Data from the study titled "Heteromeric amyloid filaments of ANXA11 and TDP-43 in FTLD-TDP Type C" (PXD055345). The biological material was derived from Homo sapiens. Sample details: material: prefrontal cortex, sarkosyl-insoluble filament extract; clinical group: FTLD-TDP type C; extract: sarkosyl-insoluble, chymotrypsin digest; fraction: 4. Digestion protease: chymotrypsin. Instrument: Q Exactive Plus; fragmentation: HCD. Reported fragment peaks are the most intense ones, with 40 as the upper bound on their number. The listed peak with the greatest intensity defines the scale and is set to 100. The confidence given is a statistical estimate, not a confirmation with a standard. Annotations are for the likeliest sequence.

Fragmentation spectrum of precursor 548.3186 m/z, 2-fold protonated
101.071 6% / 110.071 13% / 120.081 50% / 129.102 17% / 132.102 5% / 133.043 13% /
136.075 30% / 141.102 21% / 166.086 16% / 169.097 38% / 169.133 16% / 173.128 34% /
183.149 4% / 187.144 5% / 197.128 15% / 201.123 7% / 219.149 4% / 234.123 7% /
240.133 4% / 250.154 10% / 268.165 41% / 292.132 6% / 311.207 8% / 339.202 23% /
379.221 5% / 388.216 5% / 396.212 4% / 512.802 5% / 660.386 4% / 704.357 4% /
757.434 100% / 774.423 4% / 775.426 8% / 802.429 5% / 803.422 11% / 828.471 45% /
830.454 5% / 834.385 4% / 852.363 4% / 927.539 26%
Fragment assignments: 166.09: y1, 660.39: y6, 757.43: y7, 379.22: y7(2+), 828.47: y8, 927.54: y9, 512.80: y10(2+), 169.10: b2, 268.17: b3, 339.20: b4, 250.15: b3-H2O, 141.10: a2, 311.21: a4, 169.13: internal PV-CO, 197.13: internal PV, 120.08: imm F
Match: APVAPLPRGAF
Estimated confidence: 0.99
Precursor error: -0.9 ppm; Share of listed intensity explained: 67%; Cleavages seen: 6 of 10; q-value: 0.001; Protein match: Kelch repeat and BTB domain-containing protein 11 (KBTBD11, O94819); Organism: Homo sapiens; Measured neutral mass: 1094.623 Da